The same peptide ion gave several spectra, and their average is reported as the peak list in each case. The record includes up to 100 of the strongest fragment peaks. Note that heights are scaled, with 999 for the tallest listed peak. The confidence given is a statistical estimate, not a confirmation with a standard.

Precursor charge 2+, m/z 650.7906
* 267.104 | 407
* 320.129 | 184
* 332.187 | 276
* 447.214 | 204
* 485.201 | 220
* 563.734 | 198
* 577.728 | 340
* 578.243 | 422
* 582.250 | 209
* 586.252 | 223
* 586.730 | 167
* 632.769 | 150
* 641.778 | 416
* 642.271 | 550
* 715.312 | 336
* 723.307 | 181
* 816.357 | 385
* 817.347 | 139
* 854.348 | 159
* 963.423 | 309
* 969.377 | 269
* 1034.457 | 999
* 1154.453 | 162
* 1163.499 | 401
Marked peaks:
267.104  b2
320.129  b3-H2O
332.187  y3
447.214  y4
485.201  b4
577.728  b10 2+
578.243  y5
582.250  y10 2+
586.252  b5
641.778  precursor-H2O 2+
642.271  precursor-NH3 2+
715.312  y6
723.307  b6
816.357  y7
817.347  y7 iso1
854.348  b7
963.423  y8
969.377  b8
1034.457  y9
1154.453  b10
1163.499  y10
Putative peptide: HEAFTHMDGQK
Match confidence: 0.99
Competing matches: none found
Modifications: none | Elemental formula: C55H81N17O18S | Calculated monoisotopic mass: 1299.5666 Da | Cleavages seen: 9 of 10 | Order not shown by the fragments: G9-Q10

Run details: Source species: Zea mays. Fragmentation used: CID.